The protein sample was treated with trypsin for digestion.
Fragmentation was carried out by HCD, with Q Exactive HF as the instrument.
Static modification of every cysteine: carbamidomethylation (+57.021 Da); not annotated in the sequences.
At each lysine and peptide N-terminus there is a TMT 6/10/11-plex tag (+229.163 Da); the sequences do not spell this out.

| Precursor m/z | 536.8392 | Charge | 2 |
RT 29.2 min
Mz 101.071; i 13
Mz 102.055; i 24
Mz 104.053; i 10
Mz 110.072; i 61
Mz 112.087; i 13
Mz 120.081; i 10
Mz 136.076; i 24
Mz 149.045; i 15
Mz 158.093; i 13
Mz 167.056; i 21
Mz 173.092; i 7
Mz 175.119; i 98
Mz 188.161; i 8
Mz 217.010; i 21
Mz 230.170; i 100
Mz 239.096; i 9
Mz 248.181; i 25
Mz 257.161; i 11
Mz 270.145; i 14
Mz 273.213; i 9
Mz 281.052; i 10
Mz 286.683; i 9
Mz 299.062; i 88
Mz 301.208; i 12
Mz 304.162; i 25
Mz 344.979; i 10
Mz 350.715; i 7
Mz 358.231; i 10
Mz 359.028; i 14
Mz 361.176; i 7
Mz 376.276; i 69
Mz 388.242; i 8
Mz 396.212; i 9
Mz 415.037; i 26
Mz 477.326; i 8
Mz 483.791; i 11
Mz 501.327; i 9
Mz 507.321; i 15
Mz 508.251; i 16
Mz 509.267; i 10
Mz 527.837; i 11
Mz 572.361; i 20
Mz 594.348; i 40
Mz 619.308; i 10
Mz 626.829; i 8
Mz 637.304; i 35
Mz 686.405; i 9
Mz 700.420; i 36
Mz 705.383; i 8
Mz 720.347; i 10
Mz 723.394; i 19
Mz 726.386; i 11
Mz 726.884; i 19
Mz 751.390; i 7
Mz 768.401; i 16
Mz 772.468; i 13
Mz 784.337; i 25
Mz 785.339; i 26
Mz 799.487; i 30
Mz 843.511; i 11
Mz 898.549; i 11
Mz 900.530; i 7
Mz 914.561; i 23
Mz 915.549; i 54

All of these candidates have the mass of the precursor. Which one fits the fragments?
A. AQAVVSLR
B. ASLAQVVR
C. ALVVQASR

ASLAQVVR, listed as B. Match counts for b and y ions: 4 for A, 10 for B and 4 for C.

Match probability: 0.99
Peak annotations: Imm-Q (101.071) | Imm-R-NH3 (112.087) | y1-NH3+ (158.093) | y1+ (175.119) | cleaved tag (230.170) | y2-NH3+ (257.161) | a1+ (273.213) | y5++ (286.683) | b1+ (301.208) | b2+ (388.242) | b3+ (501.327) | prec-H2O++ (527.837) | b4+ (572.361) | b5+ (700.420) | y7+ (772.468) | b6+ (799.487) | b7+ (898.549)
Likely also present: YDEM[Oxidation]VESMK [z=3] - y1+ (376.276) | y3+ (594.348) | b3+ (637.304) | y4+ (723.394) | b4+ (784.337)